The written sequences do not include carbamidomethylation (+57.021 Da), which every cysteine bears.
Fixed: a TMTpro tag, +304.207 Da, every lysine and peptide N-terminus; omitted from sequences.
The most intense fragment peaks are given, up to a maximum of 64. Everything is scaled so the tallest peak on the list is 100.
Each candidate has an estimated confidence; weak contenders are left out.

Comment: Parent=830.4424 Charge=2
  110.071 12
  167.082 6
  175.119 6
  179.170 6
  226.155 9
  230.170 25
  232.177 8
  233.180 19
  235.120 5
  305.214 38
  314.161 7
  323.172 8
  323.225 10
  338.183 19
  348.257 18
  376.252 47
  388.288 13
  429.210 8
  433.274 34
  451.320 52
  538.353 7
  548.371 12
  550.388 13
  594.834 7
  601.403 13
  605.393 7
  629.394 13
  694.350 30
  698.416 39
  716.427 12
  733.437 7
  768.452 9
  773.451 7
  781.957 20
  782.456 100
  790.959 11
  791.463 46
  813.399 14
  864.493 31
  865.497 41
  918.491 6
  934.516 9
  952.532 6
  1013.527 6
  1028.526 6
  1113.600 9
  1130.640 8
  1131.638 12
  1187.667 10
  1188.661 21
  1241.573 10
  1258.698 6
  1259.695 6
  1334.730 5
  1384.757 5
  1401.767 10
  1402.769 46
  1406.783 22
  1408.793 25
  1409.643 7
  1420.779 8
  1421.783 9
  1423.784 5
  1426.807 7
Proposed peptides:
  AGPVS(ph)PGCVK | 99%
Mods: phosphorylation on S5; Elemental formula: C57[13C]14H121N14[15N]4O22PS; Monoisotopic mass: 1658.8712 Da; Matched intensity: 28%; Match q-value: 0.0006; Organism: Homo sapiens; Measured neutral mass: 1658.870 Da
Ion assignments:
intact tag: 305.214
a1: 348.257
b1: 376.252
b2: 433.274
y1: 451.320
y2: 550.388
a4: 601.403
b4: 629.394
b5-H3PO4: 698.416
y5: 864.493

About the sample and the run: Sample from Homo sapiens. Sample conditions: strain: HEC-50B; material: cells; time: 12 days culture; extract: phosphopeptides (Fe-NTA enrichment); mixed conditions: wild type and MAPK14 knockout, 2D monolayer and 3D spheroid; fraction: 4. Peptides were produced with trypsin as the protease. Setup: Orbitrap Exploris 480, HCD.